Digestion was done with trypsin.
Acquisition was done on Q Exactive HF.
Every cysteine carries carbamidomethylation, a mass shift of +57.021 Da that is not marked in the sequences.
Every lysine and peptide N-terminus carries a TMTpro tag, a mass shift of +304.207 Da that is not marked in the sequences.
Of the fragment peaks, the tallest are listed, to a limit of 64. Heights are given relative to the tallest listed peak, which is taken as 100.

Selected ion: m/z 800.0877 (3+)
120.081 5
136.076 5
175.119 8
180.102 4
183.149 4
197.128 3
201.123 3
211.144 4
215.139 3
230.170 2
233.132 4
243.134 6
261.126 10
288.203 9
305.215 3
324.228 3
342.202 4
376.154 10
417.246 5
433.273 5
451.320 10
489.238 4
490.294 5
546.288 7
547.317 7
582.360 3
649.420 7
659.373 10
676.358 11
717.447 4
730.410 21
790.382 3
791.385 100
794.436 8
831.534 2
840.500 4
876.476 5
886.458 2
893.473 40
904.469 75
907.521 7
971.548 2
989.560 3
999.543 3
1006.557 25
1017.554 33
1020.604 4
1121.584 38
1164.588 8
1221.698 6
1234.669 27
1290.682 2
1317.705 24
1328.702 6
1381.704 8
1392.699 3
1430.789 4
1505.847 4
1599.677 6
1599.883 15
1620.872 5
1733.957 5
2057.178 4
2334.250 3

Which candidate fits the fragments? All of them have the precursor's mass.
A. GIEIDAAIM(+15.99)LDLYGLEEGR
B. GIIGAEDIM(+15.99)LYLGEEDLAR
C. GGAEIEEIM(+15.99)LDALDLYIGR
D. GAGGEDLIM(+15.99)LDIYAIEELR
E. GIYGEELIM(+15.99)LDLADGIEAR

D, which is GAGGEDLIM(+15.99)LDIYAIEELR.

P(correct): 0.99
Matched peaks:
  136.08 immonium Y
  175.12 y1
  215.14 internal IE-CO
  233.13 internal IM(+15.99)-CO
  243.13 internal IE
  261.13 internal IM(+15.99)
  288.20 y2
  305.22 intact tag
  342.20 internal DLI
  376.15 internal M(+15.99)LD
  417.25 y3
  433.27 b2
  489.24 internal DLIM(+15.99)
  490.29 b3
  546.29 y4
  547.32 b4
  659.37 y5
  676.36 b5
  730.41 y6
  791.39 b6
  876.48 a7
  886.46 b7-H2O
  893.47 y7
  904.47 b7
  989.56 a8
  999.54 b8-H2O
  1006.56 y8
  1017.55 b8
  1121.58 y9
  1164.59 b9
  1234.67 y10
  1317.71 y11-CH4SO
  1328.70 b11-CH4SO
  1381.70 y11
  1392.70 b11
  1430.79 y12-CH4SO
Probable co-eluting peptide: FGGIDILVNNASAISLTNTLETPTK/4 at m/z 800.20, with y1 451.32, y3 649.42, b5 794.44, b6 907.52, b7 1020.60